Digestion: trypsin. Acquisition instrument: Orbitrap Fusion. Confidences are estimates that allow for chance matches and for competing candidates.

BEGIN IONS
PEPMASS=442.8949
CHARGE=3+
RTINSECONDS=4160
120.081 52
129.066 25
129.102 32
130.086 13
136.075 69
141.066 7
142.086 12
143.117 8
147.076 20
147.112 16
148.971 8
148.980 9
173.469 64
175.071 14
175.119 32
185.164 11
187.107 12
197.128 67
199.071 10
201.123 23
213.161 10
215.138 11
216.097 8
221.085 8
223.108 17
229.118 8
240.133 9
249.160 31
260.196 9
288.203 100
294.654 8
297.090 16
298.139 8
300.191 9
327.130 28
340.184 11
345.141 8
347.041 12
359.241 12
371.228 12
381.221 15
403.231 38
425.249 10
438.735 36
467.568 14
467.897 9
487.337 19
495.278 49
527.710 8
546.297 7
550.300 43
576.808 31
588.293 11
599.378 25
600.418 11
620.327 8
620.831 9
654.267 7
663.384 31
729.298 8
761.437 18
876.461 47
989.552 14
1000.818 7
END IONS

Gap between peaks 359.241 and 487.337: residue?
A gap of 128.096 fits lysine (K), residue mass 128.095.

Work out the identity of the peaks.
288.20,y2
136.08,imm(Y)
495.28,y8^2+
876.46,y7
438.74,y7^2+
175.12,y1
576.81,y9^2+
147.08,a2
487.34,y4
761.44,y6
381.22,y6^2+
989.55,y8
175.07,b2
359.24,y3
600.42,y5
620.83,y10^2+ 13C
620.33,y10^2+

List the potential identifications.
SSYLDC[+58.0055]IKAIR
Conf.: confident

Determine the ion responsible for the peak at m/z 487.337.
m/z 487.337 represents y4, namely the last 4 residues (KAIR), charge 1+.